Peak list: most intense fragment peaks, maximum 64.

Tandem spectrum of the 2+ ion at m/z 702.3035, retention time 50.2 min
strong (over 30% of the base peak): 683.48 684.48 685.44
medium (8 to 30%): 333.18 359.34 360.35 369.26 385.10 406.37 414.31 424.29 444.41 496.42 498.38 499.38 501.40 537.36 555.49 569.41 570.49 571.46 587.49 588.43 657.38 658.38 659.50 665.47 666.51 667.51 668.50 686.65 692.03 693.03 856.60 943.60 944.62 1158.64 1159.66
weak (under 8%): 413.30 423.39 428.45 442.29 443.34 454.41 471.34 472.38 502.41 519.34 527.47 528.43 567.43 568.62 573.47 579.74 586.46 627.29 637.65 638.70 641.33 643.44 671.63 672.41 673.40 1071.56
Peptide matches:
  C[Propionamide]ASQSGMTAYGTR: medium, 75%
Peak assignments: {"y9+": 943.60, "y6+": 668.50, "y8+": 856.60, "y11+": 1158.64, "y4+": 496.42, "b3+": 333.18, "y11+ 13C": 1159.66, "y9+ 13C": 944.62, "y5+": 567.43, "b4-H2O+": 443.34}

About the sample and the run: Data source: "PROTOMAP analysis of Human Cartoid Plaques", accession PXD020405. Organism: Homo sapiens. Recorded for this sample: material: carotid atherosclerotic plaque tissue; clinical group: carotid atherosclerosis; method: SDS-PAGE in-gel tryptic digest, label-free LC-MS/MS; fraction: gel band 17. Proteins were proteolysed with trypsin. Ion dissociation was performed by CID. Fragment tolerance: 0.5 m/z.